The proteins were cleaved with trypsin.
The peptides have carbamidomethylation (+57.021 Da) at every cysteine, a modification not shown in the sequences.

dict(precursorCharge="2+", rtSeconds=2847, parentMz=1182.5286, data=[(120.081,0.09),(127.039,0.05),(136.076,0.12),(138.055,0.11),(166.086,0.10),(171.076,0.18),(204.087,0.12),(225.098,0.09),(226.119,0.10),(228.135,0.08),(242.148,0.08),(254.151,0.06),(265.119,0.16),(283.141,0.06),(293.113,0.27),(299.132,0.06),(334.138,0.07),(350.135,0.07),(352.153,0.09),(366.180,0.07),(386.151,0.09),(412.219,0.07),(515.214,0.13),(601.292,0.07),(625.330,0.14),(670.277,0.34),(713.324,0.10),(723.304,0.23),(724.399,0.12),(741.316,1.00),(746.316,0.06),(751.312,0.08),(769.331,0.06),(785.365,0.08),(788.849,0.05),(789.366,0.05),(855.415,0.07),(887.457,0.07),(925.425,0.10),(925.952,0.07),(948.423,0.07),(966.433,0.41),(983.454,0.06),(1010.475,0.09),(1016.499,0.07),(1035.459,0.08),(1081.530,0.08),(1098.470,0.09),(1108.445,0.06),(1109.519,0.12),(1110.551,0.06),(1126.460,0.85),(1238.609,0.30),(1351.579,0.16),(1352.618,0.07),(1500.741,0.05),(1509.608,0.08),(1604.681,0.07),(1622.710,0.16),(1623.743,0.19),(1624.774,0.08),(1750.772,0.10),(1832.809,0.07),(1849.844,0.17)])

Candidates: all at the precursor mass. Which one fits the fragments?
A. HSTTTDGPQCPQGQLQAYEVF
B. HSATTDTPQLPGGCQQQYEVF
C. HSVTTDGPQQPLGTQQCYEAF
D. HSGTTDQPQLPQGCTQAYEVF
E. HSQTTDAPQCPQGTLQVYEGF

E

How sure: very strong, 99%
Peak identities: Imm-F 120.081, Imm-Y 136.076, y1 166.086, b2 225.098, int(PQ) 226.119, int(QV) 228.135, int(LQ) 242.148, int(YE-28) 265.119, int(PQG) 283.141, int(YE) 293.113, y3-18 334.138, int(YEG) 350.135, y3 352.153, int(PQC) 386.151, y4 515.214, int(PQGTLQ) 625.330, b6 670.277, a7 713.324, b7-18 723.304, b7 741.316, b14-18^2 746.316, y7 855.415, b17^2 925.425, b9-18 948.423, b9 966.433, a10 1098.470, b10-18 1108.445, b10 1126.460, y11 1238.609, b12 1351.579, b15-18 1604.681, b15 1622.710, y14 1623.743, b16 1750.772, b17-17 1832.809, b17 1849.844